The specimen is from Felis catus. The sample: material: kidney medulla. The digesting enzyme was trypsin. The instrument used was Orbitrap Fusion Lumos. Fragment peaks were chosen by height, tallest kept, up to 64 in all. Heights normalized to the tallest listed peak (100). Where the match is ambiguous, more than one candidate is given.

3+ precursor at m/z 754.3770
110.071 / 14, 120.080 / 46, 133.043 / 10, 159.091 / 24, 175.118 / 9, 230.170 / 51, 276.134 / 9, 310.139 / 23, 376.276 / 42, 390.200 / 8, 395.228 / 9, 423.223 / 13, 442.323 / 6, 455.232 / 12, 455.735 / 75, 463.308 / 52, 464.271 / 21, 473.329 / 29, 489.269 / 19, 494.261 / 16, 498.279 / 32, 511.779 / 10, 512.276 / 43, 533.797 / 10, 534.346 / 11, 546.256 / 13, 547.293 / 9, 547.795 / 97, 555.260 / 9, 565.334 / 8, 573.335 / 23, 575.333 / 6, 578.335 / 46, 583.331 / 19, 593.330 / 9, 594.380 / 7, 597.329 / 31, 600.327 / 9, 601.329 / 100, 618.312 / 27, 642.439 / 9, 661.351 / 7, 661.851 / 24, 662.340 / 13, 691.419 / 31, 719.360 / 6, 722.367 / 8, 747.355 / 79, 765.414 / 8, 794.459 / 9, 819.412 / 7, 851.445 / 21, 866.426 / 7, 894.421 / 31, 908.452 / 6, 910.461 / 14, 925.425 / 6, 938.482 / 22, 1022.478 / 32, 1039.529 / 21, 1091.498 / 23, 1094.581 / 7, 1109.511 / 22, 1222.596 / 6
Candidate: (+229.16)-C(+57.02)VEEFQSLTSC(+57.02)LDSK(+229.16), firm, 99%
Monoisotopic mass: 2260.1121 Da
Cleavages seen: 14 of 14
Protein match: Apolipoprotein M (APOM, A0ABI7ZGX9)
Location: 154-168
Labelled peaks:
* 120.080 = Imm-F
* 133.043 = Imm-C(cam)
* 230.170 = intact tag
* 376.276 = y1
* 390.200 = b1
* 463.308 = y2
* 489.269 = b2
* 578.335 = y3
* 618.312 = b3
* 691.419 = y4
* 719.360 = a4
* 747.355 = b4
* 851.445 = y5
* 866.426 = a5
* 894.421 = b5
* 938.482 = y6
* 1022.478 = b6
* 1039.529 = y7
* 1091.498 = b7-H2O
* 1109.511 = b7
* 1222.596 = b8